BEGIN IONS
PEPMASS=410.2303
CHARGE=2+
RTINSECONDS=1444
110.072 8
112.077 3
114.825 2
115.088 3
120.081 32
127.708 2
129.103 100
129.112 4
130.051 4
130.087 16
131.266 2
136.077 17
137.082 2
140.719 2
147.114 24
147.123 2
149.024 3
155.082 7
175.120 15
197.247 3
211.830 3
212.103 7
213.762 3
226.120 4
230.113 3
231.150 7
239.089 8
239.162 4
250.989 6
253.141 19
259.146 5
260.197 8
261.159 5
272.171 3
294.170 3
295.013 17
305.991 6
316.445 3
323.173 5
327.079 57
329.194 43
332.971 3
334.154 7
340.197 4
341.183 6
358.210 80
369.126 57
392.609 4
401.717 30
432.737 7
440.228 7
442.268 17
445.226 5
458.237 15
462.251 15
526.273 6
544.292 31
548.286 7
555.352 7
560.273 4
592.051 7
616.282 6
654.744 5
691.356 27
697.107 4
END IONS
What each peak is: 147.114 [y(1) +K] | 261.159 [y(2) +N] | 358.210 [y(3) +P] | 544.292 [y(4) +W] | 691.356 [y(5) +F] | 462.251 [b(3) +KFW] | 129.103 [y(1)-18] | 130.087 [y(1)-17] | 340.197 [y(3)-18] | 341.183 [y(3)-17] | 259.146 [b(2)-17] | 445.226 [b(3)-17] | 401.717 [p-17^2+] | 120.081 [imm. F]
Candidates: {"KFWPNK": "firm, 99%"}
Elemental formula: C41H58N10O8
Monoisotopic mass: 818.4439 Da
Precursor error: +2.6 ppm
Intensity explained: 46%
Backbone bonds with an ion: 5 of 5
Observed mass: 818.446 Da

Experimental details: The sample originates from Homo sapiens. Method used for fragmentation: HCD.